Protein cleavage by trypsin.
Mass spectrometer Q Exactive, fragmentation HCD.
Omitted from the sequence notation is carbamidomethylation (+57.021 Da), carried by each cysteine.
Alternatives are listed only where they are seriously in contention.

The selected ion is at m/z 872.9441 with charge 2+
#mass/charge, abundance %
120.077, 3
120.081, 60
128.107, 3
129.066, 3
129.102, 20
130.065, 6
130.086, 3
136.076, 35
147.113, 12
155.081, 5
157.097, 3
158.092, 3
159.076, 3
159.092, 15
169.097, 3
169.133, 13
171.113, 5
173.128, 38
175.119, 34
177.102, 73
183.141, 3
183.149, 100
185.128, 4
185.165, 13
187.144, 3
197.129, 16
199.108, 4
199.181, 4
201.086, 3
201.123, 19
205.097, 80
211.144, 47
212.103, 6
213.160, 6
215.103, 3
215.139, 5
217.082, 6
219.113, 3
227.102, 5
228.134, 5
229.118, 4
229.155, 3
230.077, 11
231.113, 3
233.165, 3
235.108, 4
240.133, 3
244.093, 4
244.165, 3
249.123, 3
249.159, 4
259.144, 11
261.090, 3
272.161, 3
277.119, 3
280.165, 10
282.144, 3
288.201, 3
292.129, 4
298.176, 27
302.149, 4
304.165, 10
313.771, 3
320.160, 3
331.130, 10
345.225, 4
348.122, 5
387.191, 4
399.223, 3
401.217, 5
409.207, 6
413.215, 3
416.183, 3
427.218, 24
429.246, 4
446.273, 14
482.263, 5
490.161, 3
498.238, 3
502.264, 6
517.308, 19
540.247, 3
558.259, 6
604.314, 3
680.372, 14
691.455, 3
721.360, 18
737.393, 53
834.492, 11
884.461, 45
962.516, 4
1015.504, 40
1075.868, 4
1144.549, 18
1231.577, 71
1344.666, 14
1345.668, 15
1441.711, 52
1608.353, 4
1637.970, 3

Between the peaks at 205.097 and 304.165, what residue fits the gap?
Between the peaks lies a gap of 99.068, matching valine (V), for which the residue mass is 99.068.

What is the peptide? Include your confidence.
- GFVPLSEMFGYATGLR [99%]

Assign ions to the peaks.
120.081: imm F | 136.076: imm Y | 158.092: y(1)-NH3 | 159.076: internal-TG | 169.133: internal-VP-CO | 171.113: internal-GL | 173.128: internal-LS-CO | 175.119: y(1) | 177.102: a(2) | 183.149: internal-PL-CO | 197.129: internal-VP | 201.123: internal-LS | 205.097: b(2) | 211.144: internal-PL | 217.082: internal-SE | 235.108: internal-YA | 261.090: internal-EM | 272.161: internal-TGL | 280.165: internal-PLS-H2O | 288.201: y(2) | 292.129: internal-GYA | 298.176: internal-PLS | 304.165: b(3) | 345.225: y(3) | 348.122: internal-SEM | 401.217: b(4) | 427.218: internal-PLSE | 429.246: y(4)-NH3 | 446.273: y(4) | 517.308: y(5) | 558.259: internal-PLSEM | 680.372: y(6) | 721.360: y(13)^2 | 737.393: y(7) | 884.461: y(8) | 1015.504: y(9) | 1144.549: y(10) | 1231.577: y(11) | 1344.666: y(12) | 1345.668: y(12) 13C | 1441.711: y(13)

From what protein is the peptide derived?
Elongation factor G (fusA, A0A8D5A2A3, Dialister hominis), residues 642 to 657.

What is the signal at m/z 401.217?
The peak at m/z 401.217 is b(4): the first 4 residues (GFVP), charge 1+.

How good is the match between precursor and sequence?
Referenced to the computed m/z of 872.9400, the error is +4.7 ppm.